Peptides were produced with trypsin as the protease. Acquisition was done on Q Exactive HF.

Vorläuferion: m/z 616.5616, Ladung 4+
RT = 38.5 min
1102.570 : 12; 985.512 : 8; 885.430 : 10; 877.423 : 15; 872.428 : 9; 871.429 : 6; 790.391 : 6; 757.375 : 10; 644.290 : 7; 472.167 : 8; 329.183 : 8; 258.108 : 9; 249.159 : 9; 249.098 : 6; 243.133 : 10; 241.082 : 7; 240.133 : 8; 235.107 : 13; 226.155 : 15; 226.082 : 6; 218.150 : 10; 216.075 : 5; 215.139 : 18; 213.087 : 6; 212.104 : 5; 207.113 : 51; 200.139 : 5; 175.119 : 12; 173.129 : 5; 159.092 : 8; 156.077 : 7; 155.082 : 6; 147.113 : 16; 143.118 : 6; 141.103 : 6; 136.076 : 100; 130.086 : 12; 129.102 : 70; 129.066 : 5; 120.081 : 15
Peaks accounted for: y1-H2O at 129.102; y1-NH3 at 130.086; imm(Y) at 136.076; y1 at 147.113; y2-H2O at 200.139; a2 at 207.113; IE-CO internal at 215.139; y2 at 218.150; PK internal at 226.155; b2 at 235.107; IE internal at 243.133; EQ internal at 258.108; y3-NH3 at 329.183; PKSSDE internal at 644.290; y7 at 790.391; b15-NH3++ at 872.428; y8 at 877.423; y10 at 1102.570
Proposed peptide: AYIEEQEKQELPKSSDEIQAK, highly likely
Elemental formula: C106H171N27O40 | Calculated monoisotopic mass: 2462.2177 Da | Mass error: -0.1 ppm | Intensity explained: 70% | Cleavages seen: 6 of 20 | Order not fixed by the main ion series: A1-Y2, I3-L11, P12-K13, S15-Q19